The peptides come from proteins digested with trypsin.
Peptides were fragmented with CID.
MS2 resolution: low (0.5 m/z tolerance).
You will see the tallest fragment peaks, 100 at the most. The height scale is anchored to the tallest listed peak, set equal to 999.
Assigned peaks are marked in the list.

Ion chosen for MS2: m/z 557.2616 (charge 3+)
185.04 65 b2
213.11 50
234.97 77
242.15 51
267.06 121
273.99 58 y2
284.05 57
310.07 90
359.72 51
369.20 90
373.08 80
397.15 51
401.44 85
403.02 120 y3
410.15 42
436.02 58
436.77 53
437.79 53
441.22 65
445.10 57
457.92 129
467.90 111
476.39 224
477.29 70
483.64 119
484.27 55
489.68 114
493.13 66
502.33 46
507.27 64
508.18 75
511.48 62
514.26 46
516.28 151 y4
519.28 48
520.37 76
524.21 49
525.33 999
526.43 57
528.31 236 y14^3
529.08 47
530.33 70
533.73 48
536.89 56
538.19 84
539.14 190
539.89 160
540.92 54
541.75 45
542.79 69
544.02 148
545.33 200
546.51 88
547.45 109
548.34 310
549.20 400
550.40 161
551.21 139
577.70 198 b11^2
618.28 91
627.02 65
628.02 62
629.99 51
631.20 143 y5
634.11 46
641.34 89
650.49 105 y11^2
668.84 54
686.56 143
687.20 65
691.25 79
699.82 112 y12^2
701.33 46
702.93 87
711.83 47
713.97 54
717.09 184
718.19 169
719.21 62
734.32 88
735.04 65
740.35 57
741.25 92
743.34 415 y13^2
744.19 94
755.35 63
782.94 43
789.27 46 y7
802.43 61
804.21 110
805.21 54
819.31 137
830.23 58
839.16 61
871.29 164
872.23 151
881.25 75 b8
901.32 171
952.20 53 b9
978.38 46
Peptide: SPSVEHDEASDLEVR
Match probability: 99%
Alternatives: none found
Theoretical neutral mass: 1668.7591 Da